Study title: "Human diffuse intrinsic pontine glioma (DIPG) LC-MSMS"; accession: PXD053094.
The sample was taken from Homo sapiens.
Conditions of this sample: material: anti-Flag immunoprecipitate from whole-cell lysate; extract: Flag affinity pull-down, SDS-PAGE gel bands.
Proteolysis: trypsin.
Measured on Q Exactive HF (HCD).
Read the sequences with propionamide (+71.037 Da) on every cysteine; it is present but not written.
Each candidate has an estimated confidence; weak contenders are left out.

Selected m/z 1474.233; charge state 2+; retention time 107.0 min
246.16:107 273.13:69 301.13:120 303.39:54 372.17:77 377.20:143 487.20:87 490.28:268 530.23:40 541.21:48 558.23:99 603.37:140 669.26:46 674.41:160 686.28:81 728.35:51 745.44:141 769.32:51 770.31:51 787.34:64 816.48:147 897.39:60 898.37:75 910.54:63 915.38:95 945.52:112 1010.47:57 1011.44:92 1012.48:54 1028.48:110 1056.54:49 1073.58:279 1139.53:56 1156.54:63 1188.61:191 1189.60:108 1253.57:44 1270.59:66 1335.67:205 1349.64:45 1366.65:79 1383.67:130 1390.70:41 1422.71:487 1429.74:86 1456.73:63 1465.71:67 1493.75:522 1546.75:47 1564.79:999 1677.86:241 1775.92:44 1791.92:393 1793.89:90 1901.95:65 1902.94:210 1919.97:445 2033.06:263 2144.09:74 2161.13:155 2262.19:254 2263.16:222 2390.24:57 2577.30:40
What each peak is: y2 (246.16), a2 (273.13), b2 (301.13), b3 (372.17), y3 (377.20), b4 (487.20), y4 (490.28), b5-NH3 (541.21), b5 (558.23), y5 (603.37), b6-NH3 (669.26), y6 (674.41), b6 (686.28), y7 (745.44), b7-H2O (769.32), b7-NH3 (770.31), b7 (787.34), y8 (816.48), b8-H2O (897.39), b8-NH3 (898.37), b8 (915.38), y9 (945.52), b9-H2O (1010.47), b9-NH3 (1011.44), b9 (1028.48), y10 (1073.58), b10-NH3 (1139.53), b10 (1156.54), y11 (1188.61), b11-NH3 (1253.57), b11 (1270.59), y12 (1335.67), b12-NH3 (1366.65), b12 (1383.67), y13 (1422.71), prec-NH3 2+ (1465.71), y14 (1493.75), y15 (1564.79), y16 (1677.86), y17 (1791.92), y18-H2O (1901.95), y18-NH3 (1902.94), y18 (1919.97), y19 (2033.06), y20-NH3 (2144.09), y20 (2161.13), y21 (2262.19), y22 (2390.24)
Likeliest peptide: NWADAQTQIQNIAASFDQEAAAILMAR
Match confidence: confident, 99%
Alternative assignments: none
Formula: C127H199N37O42S | Theoretical neutral mass: 2946.4294 Da | Source protein: Protein transport protein Sec23A (SEC23A, Q15436) | Organism: Homo sapiens | Order not fixed by the main ion series: N1-W2, A26-R27